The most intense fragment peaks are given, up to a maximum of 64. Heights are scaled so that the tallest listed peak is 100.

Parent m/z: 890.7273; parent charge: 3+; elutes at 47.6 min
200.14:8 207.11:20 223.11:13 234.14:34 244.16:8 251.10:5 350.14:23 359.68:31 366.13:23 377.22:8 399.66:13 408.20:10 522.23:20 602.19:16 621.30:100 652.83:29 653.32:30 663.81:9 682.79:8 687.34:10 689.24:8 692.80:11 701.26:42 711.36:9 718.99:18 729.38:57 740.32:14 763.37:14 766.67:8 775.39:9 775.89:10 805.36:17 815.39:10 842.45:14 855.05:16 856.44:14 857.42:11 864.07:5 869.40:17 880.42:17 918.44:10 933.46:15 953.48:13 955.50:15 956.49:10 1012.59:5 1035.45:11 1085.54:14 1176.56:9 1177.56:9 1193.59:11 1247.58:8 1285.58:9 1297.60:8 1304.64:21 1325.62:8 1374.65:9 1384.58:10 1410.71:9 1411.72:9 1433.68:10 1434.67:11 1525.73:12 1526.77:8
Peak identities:
234.14  y2
359.68  b6 2+
366.13  int. SYD
408.20  b7 2+
522.23  b4
621.30  b5
692.80  y11 2+
740.32  b13-H2O 2+
1035.45  y8
1285.58  b11
1384.58  y11
Proposed peptides:
  RSYDVPPPPM(ox)EPDHPFY(ph)SNISK at M+1 | fair
  RSY(ph)DVPPPPM(ox)EPDHPFYSNISK at M+1 | speculative
These differ only in where the modification sits.

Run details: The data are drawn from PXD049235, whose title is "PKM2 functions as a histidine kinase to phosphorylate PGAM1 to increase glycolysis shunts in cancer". The sample was obtained from Homo sapiens. Sample conditions: strain: A549; material: cells; extract: PGAM1 immunoprecipitate, in-gel digest. Proteins were cut into peptides with trypsin. The peptide ions were fragmented by HCD; the mass spectrometer was Q Exactive HF.